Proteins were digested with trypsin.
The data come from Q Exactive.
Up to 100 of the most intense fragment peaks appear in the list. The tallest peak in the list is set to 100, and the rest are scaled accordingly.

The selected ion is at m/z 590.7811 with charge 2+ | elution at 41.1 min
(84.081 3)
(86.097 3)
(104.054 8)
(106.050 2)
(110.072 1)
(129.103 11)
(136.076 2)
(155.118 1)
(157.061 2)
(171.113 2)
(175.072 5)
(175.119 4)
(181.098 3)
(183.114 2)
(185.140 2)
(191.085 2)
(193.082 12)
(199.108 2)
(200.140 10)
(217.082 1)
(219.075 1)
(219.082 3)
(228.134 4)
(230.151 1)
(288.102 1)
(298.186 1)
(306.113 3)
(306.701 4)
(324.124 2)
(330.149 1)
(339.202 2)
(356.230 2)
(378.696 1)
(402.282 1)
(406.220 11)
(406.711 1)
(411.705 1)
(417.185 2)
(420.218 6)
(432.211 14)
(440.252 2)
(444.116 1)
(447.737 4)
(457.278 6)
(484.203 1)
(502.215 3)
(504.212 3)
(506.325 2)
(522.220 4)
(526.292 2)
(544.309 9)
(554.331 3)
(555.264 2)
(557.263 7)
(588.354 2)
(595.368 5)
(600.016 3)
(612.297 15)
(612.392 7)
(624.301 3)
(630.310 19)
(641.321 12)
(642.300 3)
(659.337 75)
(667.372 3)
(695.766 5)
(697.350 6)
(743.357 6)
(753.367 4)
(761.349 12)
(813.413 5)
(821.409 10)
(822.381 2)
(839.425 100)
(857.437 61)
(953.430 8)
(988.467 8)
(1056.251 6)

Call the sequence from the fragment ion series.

The precursor ion (m/z 590.7811, charge 2+) has a neutral mass of 1179.548 Da.

y ladder from the C-terminus, baseline water + proton = 19.018:
y1 106.050: +87.032 = S
y2 193.082: +87.032 = S
y3 324.124: +131.042 = M
y5 522.220: +198.096 = perhaps P + T (order unknown)
y? 953.430: +431.210 = a stretch that the mass alone does not identify
From the last y ion up to MH+: 227.12 = perhaps A + R, or L/I + N, or Q + V (order unknown)

b ions, from the N-terminus, starting at a proton (1.007):
b2 228.134: +227.127 = perhaps A + R, or L/I + N, or Q + V (order unknown)
b3 356.230: +128.096 = K
b4 457.278: +101.048 = T
b5 544.309: +87.031 = S
b6 659.337: +115.028 = D
b8 857.437: +198.100 = perhaps P + T (order unknown)
What is left from the last b ion to MH+ less water: 305.11 = a stretch that the mass alone does not identify

From these steps alone: [227.127 Da]KTSD[198.100 Da]MSS.

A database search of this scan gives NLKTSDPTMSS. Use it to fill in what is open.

The gap of 227.127 is NL, calculated 227.127.
The gap of 198.100 is PT, calculated 198.100.
The whole peptide comes to 1179.544 Da, against 1179.548 measured.

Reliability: confident, 99%
Explained peaks: 106.050: y1 | 193.082: y2 | 324.124: y3 | 522.220: y5 | 953.430: y9 | 228.134: b2 | 356.230: b3 | 457.278: b4 | 544.309: b5 | 659.337: b6 | 378.696: b7²⁺ | 857.437: b8 | 175.072: y2-H2O | 306.113: y3-H2O | 504.212: y5-H2O | 339.202: b3-NH3 | 440.252: b4-NH3 | 641.321: b6-H2O | 839.425: b8-H2O | 420.218: b8-H2O²⁺ | 200.140: a2 | 171.113: internal PT-CO | 181.098: internal PT-H2O | 191.085: internal MS-CO | 199.108: internal PT | 219.082: internal MS | 230.151: internal KT | 330.149: internal PTM | 432.211: internal KTSD | 84.081: imm K-NH3 | 86.097: imm L/I | 104.054: imm M